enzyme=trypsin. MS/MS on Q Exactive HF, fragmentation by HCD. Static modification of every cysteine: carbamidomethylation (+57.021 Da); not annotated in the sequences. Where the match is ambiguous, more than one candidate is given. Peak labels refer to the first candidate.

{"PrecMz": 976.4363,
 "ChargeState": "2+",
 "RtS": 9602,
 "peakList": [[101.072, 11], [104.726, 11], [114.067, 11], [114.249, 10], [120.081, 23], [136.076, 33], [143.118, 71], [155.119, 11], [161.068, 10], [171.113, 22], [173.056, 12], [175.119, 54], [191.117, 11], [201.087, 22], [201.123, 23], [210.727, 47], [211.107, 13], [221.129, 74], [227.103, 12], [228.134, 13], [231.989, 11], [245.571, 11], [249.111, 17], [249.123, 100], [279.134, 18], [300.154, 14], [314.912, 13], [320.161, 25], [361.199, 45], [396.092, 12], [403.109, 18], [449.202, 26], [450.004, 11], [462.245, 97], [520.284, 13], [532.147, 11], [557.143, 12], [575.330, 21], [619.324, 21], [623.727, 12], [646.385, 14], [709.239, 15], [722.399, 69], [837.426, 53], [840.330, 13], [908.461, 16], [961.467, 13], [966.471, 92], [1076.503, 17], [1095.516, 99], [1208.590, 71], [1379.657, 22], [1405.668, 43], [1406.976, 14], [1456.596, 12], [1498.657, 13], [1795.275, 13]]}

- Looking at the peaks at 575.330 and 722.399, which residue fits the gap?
  The two peaks differ by 147.069; this matches phenylalanine (F), residue mass 147.068.

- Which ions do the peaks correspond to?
  imm(F) = 120.081; a2 = 143.118; b2 = 171.113; internal GD = 173.056; y1 = 175.119; b3 = 228.134; y2 = 361.199; internal GDDD = 403.109; y3 = 462.245; y4 = 575.330; y5 = 722.399; y6 = 837.426; b9-NH3 = 840.330; y7 = 966.471; y8 = 1095.516; y9 = 1208.590; y11 = 1379.657

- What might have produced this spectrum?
  - GLGDDDGNLEEDFITWR	0.99

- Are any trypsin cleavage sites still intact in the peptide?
  No missed sites.

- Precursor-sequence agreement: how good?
  Compared with the calculated m/z (976.4371), the error amounts to -0.8 ppm.

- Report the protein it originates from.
  NADPH--cytochrome P450 reductase (POR, P16435), residues 204 to 220.